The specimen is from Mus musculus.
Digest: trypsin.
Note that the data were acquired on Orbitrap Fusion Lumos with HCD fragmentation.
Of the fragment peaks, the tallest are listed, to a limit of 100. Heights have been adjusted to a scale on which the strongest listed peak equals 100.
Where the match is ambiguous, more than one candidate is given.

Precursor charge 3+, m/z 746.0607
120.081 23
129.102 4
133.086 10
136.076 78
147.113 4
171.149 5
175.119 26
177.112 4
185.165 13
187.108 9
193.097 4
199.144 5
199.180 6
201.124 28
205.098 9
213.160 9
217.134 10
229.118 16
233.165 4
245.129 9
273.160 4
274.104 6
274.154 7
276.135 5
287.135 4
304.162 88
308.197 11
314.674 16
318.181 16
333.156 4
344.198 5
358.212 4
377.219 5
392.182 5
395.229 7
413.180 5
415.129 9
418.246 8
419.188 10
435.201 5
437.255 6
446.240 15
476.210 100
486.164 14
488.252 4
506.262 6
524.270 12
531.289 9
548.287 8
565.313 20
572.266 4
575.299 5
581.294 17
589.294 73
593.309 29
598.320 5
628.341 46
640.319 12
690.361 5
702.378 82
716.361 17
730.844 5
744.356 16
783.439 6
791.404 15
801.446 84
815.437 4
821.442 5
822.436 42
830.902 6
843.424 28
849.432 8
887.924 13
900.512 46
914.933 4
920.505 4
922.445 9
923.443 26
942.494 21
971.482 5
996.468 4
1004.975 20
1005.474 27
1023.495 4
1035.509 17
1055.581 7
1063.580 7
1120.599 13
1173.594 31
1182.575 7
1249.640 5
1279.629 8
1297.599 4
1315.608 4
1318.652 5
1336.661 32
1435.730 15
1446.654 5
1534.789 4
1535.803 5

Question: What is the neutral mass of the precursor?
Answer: 2235.160 Da, from (m/z − 1.00728) × 3.

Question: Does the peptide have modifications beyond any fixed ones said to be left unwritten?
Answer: The answer is no.

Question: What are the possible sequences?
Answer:
- FGLFGAPPLSEGYVVLLGDER (0.99)

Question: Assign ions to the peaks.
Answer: [(120.081, "immonium F"), (136.076, "immonium Y"), (171.149, "int(VV-CO)"), (175.119, "y1"), (185.165, "int(VL-CO)"), (199.144, "int(VV)"), (201.124, "int(LS)"), (205.098, "b2"), (213.160, "int(VL)"), (274.104, "int(SEG)"), (276.135, "int(FGA)"), (287.135, "y2-NH3"), (304.162, "y2"), (308.197, "int(PPL)"), (318.181, "b3"), (395.229, "int(PPLS)"), (419.188, "y3"), (476.210, "y4"), (524.270, "int(PPLSE)"), (565.313, "a6"), (572.266, "y5-NH3"), (575.299, "b6-H2O"), (581.294, "int(PPLSEG)"), (589.294, "y5"), (593.309, "b6"), (690.361, "b7"), (702.378, "y6"), (783.439, "y7-H2O"), (801.446, "y7"), (822.436, "y15++"), (1063.580, "y9"), (1120.599, "y10"), (1173.594, "b12"), (1249.640, "y11"), (1318.652, "b13-H2O"), (1336.661, "b13"), (1435.730, "b14"), (1534.789, "b15"), (1535.803, "b15 isotope")]

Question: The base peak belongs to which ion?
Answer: That peak, m/z 476.210, is y4: the last 4 residues (GDER), charge 1+.

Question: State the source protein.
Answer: Glyco-gag polyprotein (A0A7S8ZXA0), residues 24 to 44; it is shared, with other genes numbering 1.

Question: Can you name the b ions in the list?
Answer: b2, b3, b6, b7, b12, b13, b14 and b15.